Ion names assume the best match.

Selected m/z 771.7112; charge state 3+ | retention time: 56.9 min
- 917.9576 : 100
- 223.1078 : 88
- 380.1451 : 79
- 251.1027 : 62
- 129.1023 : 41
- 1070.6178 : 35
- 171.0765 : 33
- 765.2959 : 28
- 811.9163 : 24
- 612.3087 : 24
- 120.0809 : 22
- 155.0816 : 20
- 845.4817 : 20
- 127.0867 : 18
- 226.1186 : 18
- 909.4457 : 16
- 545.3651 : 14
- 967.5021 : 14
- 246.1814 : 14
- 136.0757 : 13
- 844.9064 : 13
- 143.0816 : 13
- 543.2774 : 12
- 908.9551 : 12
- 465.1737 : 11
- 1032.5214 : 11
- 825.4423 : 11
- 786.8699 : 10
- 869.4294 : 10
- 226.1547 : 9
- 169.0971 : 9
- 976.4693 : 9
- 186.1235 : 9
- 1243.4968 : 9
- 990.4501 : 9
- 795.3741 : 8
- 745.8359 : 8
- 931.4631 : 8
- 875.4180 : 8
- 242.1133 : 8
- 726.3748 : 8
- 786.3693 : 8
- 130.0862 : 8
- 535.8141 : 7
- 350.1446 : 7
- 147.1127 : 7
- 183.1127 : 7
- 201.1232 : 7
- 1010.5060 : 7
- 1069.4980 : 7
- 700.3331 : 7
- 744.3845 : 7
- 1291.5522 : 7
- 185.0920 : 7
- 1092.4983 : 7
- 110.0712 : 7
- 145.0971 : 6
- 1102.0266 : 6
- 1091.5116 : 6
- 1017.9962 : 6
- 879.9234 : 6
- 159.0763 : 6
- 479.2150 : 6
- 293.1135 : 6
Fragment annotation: 147.1127 = y1 +K; 246.1814 = y2 +V; 545.3651 = y5 +LSV; 1070.6178 = y11; 535.8141 = y11²⁺; 811.9163 = y15²⁺; 869.4294 = y16²⁺ +D; 917.9576 = y17²⁺ +P; 251.1027 = b2 +SY; 380.1451 = b3 +E; 479.2150 = b4 +V; 1243.4968 = b10; 129.1023 = y1-H2O; 130.0862 = y1-NH3; 908.9551 = y17-H2O²⁺; 909.4457 = y17-NH3²⁺; 223.1078 = a2; 183.1127 = internal-LS-H2O; 186.1235 = internal-KG; 201.1232 = internal-LS; 226.1547 = internal-PK; 293.1135 = internal-YE; 350.1446 = internal-PDH; 465.1737 = internal-PDHD; 765.2959 = internal-PDHDNW; 110.0712 = imm(H); 136.0757 = imm(Y)
Candidates:
1. SYEVPDHDNWPKGAGDLSVVK, 99%
Modified residues: none | Chemical formula: C103H153N27O34 | Explained intensity: 61% | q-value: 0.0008 | Species: Homo sapiens | Order not shown by the fragments: S1-Y2, H7-W10, P11-D16, L17-V19

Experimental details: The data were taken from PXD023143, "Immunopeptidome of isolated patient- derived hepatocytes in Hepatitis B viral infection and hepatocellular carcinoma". Species of origin: Homo sapiens. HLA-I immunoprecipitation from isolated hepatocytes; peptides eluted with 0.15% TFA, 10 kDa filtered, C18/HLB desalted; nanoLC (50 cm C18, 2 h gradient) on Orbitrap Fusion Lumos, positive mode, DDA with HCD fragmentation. Conditions of this sample: extract: HLA-I bound peptides (immunoprecipitation). No protease step here; the peptides were measured undigested. Measured on Orbitrap Fusion Lumos (HCD).